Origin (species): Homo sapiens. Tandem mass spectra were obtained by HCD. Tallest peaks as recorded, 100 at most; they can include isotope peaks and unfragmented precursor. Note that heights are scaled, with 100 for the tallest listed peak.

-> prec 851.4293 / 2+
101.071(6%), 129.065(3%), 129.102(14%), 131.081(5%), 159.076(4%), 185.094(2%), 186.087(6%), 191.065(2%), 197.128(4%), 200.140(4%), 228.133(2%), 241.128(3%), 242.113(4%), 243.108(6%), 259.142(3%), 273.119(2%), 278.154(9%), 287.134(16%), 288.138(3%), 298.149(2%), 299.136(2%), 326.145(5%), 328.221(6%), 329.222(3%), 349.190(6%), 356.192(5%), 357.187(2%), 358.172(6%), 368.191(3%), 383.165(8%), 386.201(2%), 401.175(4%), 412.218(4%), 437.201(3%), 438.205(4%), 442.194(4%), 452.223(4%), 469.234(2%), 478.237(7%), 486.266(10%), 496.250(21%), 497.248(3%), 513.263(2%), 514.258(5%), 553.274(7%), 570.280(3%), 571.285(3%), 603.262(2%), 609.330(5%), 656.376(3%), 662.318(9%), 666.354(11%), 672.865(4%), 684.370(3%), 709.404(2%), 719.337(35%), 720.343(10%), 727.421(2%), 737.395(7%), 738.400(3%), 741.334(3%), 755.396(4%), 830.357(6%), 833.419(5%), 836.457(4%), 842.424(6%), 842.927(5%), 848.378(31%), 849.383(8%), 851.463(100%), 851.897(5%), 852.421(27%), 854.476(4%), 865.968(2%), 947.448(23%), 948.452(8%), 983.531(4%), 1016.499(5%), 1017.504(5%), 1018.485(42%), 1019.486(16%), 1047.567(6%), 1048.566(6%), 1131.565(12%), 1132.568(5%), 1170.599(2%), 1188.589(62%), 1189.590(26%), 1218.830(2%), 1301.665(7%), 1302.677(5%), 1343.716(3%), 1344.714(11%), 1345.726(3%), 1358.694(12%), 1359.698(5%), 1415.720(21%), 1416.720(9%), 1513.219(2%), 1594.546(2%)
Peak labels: 278.15 y2 +KM | 349.19 y3 +A | 478.24 y4 +E | 662.32 y6 +PS | 719.34 y7 +G | 848.38 y8 +E | 947.45 y9 +V | 1018.49 y10 +A | 1131.57 y11 +L | 1188.59 y12 +G | 1301.67 y13 +L | 1358.69 y14 +G | 1415.72 y15 +G | 129.07 b2 +GA | 186.09 b3 +G | 287.13 b4 +T | 401.18 b6 +GG | 514.26 b7 +L | 684.37 b9 +GL | 755.40 b10 +A | 854.48 b11 +V | 983.53 b12 +E | 830.36 y8-H2O | 1170.60 y12-H2O | 326.15 b5-H2O | 383.17 b6-H2O | 496.25 b7-H2O | 553.27 b8-H2O | 666.35 b9-H2O | 737.40 b10-H2O | 836.46 b11-H2O | 101.07 a2 | 259.14 a4 | 486.27 a7 | 842.42 prec-H2O^2 | 131.08 GT-CO internal | 159.08 GT internal | 185.09 PS internal | 200.14 AK internal | 228.13 GGL internal | 242.11 GPS internal | 273.12 GTGG internal | 513.26 PSEAK internal | 288.14 b4 M+1 | 720.34 y7 M+1 | 738.40 b10-H2O M+1 | 842.93 prec-H2O^2 M+1 | 849.38 y8 M+1 | 948.45 y9 M+1 | 1019.49 y10 M+1 | 1132.57 y11 M+1 | 1189.59 y12 M+1 | 1302.68 y13 M+1 | 1359.70 y14 M+1 | 1416.72 y15 M+1
Call: GAGTGGLGLAVEGPSEAKM (99%)
Chemical formula: C71H120N20O26S; Calculated mass: 1700.8403 Da; Matched intensity: 65%; Protein match: Filamin-A (FLNA, P21333); Residues: 1382-1400; Species: Homo sapiens; Residues the ladder does not order: G1-A2, P14-S15, K18-M19